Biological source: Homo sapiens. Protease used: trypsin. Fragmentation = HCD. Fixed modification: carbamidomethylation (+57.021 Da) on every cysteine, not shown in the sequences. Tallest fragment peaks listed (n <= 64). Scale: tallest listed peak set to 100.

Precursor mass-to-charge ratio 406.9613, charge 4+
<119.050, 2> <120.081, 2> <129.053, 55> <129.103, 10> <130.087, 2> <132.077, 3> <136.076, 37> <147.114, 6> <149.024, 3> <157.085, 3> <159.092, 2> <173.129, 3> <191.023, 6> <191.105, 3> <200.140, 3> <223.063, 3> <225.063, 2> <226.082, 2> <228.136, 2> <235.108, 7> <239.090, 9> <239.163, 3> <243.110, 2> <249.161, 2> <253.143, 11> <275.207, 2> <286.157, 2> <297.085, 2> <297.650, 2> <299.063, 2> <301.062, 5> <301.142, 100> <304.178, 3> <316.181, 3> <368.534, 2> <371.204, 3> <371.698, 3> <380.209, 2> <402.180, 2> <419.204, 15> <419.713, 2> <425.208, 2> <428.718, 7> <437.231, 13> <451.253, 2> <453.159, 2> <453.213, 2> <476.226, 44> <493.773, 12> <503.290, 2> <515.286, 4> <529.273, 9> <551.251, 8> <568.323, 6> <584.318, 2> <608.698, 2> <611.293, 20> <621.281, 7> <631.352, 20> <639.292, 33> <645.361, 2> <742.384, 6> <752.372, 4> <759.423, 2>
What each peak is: 120.081 -> imm. F | 129.103 -> y1-H2O | 130.087 -> y1-NH3 | 136.076 -> imm. Y | 147.114 -> y1 | 200.140 -> internal LN-CO | 228.136 -> internal LN | 243.110 -> internal NQ | 275.207 -> y2 | 304.178 -> b2 | 316.181 -> y6²⁺ | 371.698 -> y7-NH3²⁺ | 380.209 -> y7²⁺ | 402.180 -> b3-NH3 | 419.204 -> b3 | 428.718 -> y8-NH3²⁺ | 437.231 -> y8²⁺ | 476.226 -> b4 | 493.773 -> y9²⁺ | 503.290 -> y4 | 611.293 -> a5 | 621.281 -> b5-H2O | 631.352 -> y6 | 639.292 -> b5 | 742.384 -> y7-NH3 | 752.372 -> b6
Best match: RFDGYLNQGANNKK
Estimated confidence: almost certain, 99%
Close rivals: none close
Theoretical neutral mass: 1623.8118 Da; Precursor error: +2.7 ppm; Intensity explained: 48%; Backbone bonds with an ion: 10 of 13; Species: Homo sapiens; Measured neutral mass: 1623.816 Da